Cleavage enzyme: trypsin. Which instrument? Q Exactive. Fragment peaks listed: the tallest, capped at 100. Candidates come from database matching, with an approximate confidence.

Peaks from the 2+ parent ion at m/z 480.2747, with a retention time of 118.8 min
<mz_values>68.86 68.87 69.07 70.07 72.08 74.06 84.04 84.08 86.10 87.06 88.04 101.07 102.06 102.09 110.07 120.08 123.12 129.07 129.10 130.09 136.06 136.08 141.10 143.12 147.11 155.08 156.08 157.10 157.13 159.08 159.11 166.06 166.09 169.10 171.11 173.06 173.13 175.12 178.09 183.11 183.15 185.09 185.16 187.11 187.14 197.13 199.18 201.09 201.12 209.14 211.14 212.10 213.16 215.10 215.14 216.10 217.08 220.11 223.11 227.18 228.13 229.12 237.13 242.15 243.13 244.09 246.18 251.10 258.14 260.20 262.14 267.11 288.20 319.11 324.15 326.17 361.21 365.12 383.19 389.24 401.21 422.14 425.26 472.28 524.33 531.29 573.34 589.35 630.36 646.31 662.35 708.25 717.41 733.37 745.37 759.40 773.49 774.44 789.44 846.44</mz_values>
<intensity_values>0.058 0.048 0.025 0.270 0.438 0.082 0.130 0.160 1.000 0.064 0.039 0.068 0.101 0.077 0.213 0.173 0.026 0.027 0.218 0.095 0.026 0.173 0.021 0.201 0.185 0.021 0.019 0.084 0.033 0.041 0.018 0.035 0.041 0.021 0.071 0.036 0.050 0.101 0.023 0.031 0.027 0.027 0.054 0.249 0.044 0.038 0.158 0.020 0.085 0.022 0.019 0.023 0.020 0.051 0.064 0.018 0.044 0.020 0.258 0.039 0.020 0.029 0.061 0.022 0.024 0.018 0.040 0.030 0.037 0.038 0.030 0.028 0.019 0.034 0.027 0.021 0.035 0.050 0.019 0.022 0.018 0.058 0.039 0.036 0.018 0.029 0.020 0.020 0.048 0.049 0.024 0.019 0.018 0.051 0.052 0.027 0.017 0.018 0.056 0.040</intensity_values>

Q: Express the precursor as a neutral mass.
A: 958.535 Da; that is (m/z − 1.00728) times 2.

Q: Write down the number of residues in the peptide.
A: Length: 9 residues.

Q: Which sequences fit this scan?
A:
- AVAESLLEK, almost certain, 98%

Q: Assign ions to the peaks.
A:
147.11	y1+
389.24	y3+
589.35	y5+
789.44	y7+
171.11	b2+
242.15	b3+
129.10	y1-H2O+
130.09	y1-NH3+
258.14	y2-H2O+
143.12	a2+
72.08	imm(V)
84.04	imm(E-H2O)
84.08	imm(K-NH3)
86.10	imm(L/I)
102.06	imm(E)